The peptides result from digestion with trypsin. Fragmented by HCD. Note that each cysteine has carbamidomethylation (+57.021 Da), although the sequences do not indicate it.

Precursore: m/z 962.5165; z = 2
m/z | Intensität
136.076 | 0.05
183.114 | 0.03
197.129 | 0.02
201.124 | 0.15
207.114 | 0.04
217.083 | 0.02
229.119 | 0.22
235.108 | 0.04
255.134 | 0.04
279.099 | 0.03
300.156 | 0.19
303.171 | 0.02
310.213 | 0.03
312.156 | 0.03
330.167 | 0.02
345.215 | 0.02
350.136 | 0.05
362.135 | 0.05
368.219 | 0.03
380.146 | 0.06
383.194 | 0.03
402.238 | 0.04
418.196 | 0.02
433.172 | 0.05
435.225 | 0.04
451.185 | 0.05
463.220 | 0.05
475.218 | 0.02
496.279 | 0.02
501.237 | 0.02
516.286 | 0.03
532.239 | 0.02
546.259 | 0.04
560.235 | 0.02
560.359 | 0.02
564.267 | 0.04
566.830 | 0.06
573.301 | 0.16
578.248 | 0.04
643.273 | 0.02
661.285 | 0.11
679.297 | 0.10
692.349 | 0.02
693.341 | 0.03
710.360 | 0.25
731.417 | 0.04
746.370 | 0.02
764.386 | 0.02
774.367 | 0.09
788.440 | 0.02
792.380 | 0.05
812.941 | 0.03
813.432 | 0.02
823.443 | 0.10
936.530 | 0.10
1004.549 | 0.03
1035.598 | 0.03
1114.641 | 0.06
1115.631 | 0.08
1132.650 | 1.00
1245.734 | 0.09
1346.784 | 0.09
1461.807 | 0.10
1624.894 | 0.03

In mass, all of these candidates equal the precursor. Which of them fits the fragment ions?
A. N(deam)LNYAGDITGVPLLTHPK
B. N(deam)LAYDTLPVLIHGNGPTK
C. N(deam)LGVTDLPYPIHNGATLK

B. b and y ions matched in the spectrum: 1 for A, 19 for B and 1 for C.

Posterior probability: 99%
Fragment ions: 136.076 is imm Y, 197.129 is int. PV, 201.124 is a2, 207.114 is int. AY-CO, 217.083 is int. DT, 229.119 is b2, 235.108 is int. AY, 279.099 is int. YD, 300.156 is b3, 310.213 is int. LPV, 312.156 is int. DTL-H2O, 330.167 is int. DTL, 345.215 is y3, 350.136 is int. AYD, 362.135 is int. YDT-H2O, 380.146 is int. YDT, 402.238 is y4, 435.225 is a4, 451.185 is int. AYDT, 463.220 is b4, 560.235 is b5-H2O, 560.359 is int. PVLIH, 566.830 is y11^2+, 573.301 is y6, 578.248 is b5, 661.285 is b6-H2O, 679.297 is b6, 692.349 is y7-H2O, 710.360 is y7, 764.386 is a7, 774.367 is b7-H2O, 792.380 is b7, 812.941 is y15^2+, 823.443 is y8, 936.530 is y9, 1035.598 is y10, 1114.641 is y11-H2O, 1115.631 is y11-NH3, 1132.650 is y11, 1245.734 is y12, 1346.784 is y13, 1461.807 is y14